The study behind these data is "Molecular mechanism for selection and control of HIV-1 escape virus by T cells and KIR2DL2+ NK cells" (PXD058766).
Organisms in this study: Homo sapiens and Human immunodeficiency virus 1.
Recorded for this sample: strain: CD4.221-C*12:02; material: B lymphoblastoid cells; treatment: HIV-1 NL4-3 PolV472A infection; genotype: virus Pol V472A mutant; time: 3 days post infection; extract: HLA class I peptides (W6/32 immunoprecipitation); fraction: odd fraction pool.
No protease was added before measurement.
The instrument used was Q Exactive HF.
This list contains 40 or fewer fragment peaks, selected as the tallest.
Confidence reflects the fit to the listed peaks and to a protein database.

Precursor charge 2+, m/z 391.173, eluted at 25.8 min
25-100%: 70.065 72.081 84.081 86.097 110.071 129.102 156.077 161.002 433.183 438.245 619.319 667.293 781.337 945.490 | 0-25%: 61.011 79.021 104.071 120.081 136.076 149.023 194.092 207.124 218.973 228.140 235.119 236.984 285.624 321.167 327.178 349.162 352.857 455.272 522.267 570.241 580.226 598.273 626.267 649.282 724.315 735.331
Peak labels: y(1) +H (156.077), y(4) +GGY (433.183), y(5) +H (570.241), y(5)++ (285.624), y(6) +P (667.293), y(7) +G (724.315), b(4) (349.162), b(7) +GGY (626.267), b(3)-H2O (194.092), a(4) (321.167), a(7) (598.273), parent (781.337), imm(P) (70.065), imm(H) (110.071), imm(Y) (136.076)
Proposed peptide: GGPHGGYH (99%)
Modifications: none | Theoretical neutral mass: 780.3303 Da | Share of listed intensity explained: 47% | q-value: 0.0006 | Protein: Heterogeneous nuclear ribonucleoprotein L (HNRNPL, P14866) | Protein positions: 318-325 | Species: Homo sapiens | Residues whose order the peaks leave open: G5-Y7